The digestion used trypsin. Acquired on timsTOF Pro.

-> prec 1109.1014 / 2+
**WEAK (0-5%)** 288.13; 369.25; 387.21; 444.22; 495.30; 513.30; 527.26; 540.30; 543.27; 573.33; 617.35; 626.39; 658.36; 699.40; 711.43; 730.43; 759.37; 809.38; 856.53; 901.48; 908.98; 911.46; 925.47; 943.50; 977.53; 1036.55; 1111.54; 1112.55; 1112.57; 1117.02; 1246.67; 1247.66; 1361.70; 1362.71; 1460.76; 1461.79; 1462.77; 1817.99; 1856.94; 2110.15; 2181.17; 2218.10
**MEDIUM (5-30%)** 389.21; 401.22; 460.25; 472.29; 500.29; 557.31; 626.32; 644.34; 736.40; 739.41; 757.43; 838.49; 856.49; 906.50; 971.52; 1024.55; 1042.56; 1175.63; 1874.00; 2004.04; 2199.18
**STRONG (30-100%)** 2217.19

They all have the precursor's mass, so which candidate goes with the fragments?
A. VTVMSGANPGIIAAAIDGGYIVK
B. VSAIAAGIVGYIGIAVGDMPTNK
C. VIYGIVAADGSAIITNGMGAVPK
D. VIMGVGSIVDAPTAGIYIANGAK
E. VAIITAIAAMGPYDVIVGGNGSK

VIMGVGSIVDAPTAGIYIANGAK, listed as D. Series b and y, matched ions: 0 for A, 1 for B, 1 for C, 20 for D and 0 for E.

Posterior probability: 99%
Fragment assignments: 288.13 [int(MGV)]; 389.21 [y4]; 401.22 [b4]; 460.25 [y5]; 472.29 [a5]; 500.29 [b5]; 557.31 [b6]; 573.33 [y6]; 626.32 [b7-H2O]; 644.34 [b7]; 736.40 [y7]; 739.41 [b8-H2O]; 757.43 [b8]; 838.49 [b9-H2O]; 856.49 [b9]; 906.50 [y9]; 908.98 [y19++]; 971.52 [b10]; 977.53 [y10]; 1024.55 [b11-H2O]; 1042.56 [b11]; 1175.63 [y12]; 1246.67 [y13]; 1361.70 [y14]; 1460.76 [y15]; 1856.94 [y20-NH3]; 1874.00 [y20]; 2217.19 [precursor]